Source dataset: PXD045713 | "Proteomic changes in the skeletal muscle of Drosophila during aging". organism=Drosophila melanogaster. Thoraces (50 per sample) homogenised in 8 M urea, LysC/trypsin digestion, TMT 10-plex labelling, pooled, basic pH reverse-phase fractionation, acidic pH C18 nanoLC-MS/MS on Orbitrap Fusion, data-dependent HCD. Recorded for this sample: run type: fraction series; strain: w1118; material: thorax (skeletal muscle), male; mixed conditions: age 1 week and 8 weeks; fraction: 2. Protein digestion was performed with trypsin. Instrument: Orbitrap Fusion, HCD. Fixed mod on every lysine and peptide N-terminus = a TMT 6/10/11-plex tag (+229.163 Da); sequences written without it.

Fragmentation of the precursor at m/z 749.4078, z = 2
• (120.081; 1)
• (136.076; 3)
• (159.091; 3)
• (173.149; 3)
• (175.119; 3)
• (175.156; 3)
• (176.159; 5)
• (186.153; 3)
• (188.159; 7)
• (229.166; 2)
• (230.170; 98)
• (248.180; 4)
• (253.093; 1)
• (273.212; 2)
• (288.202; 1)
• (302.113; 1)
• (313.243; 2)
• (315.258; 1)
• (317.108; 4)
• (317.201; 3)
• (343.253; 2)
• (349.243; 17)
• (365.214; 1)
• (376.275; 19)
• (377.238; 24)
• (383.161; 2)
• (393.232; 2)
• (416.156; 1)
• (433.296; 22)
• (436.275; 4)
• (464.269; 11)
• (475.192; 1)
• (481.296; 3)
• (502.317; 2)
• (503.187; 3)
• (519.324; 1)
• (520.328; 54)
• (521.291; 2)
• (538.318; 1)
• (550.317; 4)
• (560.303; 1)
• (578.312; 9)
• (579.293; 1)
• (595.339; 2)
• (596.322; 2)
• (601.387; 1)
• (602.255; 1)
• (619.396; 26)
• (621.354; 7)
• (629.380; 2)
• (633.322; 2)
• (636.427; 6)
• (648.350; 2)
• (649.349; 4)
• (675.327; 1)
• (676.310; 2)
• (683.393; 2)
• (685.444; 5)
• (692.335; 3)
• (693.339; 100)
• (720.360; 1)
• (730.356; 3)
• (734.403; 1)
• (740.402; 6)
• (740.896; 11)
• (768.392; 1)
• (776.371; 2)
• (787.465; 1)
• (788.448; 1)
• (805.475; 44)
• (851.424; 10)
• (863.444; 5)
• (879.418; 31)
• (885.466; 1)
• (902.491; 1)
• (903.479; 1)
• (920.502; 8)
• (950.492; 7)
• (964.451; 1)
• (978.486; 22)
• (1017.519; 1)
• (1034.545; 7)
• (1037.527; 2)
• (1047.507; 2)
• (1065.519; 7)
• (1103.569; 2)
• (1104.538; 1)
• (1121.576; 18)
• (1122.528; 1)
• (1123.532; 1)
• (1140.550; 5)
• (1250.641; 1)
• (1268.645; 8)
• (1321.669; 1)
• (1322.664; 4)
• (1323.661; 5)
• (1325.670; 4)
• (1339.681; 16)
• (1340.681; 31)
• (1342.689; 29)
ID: FSNDWVSGK
Assignment confidence: 0.99
Modified residues: only the fixed ones
Error: -1.3 ppm
Intensity explained: 73%
Bond coverage: 8 of 8
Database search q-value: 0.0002
Order not fixed by the main ion series: none
Fragment ions: y1 376.275, y2 433.296, y3 520.328, y4 619.396, y5 805.475, y6 920.502, y7 1034.545, y8 1121.576, b1 377.238, b2 464.269, b3 578.312, b4 693.339, b5 879.418, b6 978.486, b7 1065.519, y3-18 502.317, y4-18 601.387, y5-18 787.465, y5-17 788.448, y6-18 902.491, y6-17 903.479, y7-17 1017.519, y8-18 1103.569, b3-18 560.303, b4-18 675.327, b4-17 676.310, b7-18 1047.507, b8-18 1104.538, a1 349.243, a2 436.275, a3 550.317, a5 851.424, a6 950.492, a7 1037.527, p-18(2+) 740.402, p-17(2+) 740.896, int. DW 302.113, int. SND 317.108, int. NDW 416.156, int. SNDW 503.187, immonium F 120.081, immonium W 159.091, tag ion 230.170